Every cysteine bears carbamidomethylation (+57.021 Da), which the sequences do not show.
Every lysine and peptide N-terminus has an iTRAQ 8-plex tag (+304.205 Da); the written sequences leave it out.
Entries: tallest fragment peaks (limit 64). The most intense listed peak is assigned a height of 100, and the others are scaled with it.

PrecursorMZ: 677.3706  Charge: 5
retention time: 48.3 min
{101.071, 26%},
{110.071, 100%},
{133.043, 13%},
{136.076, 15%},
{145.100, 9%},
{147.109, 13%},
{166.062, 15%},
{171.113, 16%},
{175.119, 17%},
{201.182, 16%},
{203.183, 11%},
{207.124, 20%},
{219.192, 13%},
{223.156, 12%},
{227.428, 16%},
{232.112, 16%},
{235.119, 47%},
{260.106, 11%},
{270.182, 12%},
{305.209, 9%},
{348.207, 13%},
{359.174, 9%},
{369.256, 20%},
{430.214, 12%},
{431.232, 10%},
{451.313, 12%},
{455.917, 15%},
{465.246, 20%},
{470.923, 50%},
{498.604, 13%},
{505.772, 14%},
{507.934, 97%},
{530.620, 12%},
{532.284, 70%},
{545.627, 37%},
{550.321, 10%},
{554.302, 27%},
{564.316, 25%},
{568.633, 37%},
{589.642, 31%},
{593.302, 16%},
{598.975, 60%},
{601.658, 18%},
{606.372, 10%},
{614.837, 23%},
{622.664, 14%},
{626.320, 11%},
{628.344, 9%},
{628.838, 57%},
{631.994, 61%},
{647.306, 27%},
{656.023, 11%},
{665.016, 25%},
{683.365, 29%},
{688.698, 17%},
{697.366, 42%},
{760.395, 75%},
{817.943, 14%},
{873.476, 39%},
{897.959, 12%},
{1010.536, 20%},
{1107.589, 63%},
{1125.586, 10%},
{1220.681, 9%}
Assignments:
175.12 y1
431.23 y5
532.28 y6
647.31 y7
760.40 y8
873.48 y9
1010.54 y10
505.77 y10^2
1107.59 y11
554.30 y11^2
1220.68 y12
369.26 b1^2
564.32 b4^2
628.84 b5^2
697.37 b6^2
465.25 b6^3
507.93 b7^3
817.94 b8^2
545.63 b8^3
897.96 b9^2
598.98 b9^3
631.99 b10^3
665.02 b11^3
688.70 b12^3
171.11 VA internal
207.12 PH-CO internal
232.11 CV-CO internal
235.12 PH internal
260.11 CV internal
270.18 VVA internal
359.17 CVV internal
430.21 CVVA internal
101.07 Q immonium
110.07 H immonium
133.04 C(cam) immonium
Leading candidate: KTCEEHQLCVVAVLPHILDTGAAGR
Reliability: firm, 99%
Modifications: only the fixed ones
Calculated mass: 3381.8111 Da
Matched intensity: 71%
Order taken from the database: T2-E4, G21-G24

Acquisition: Taxon: Capra hircus. Proteolysis was carried out with trypsin. Acquisition instrument: Q Exactive HF.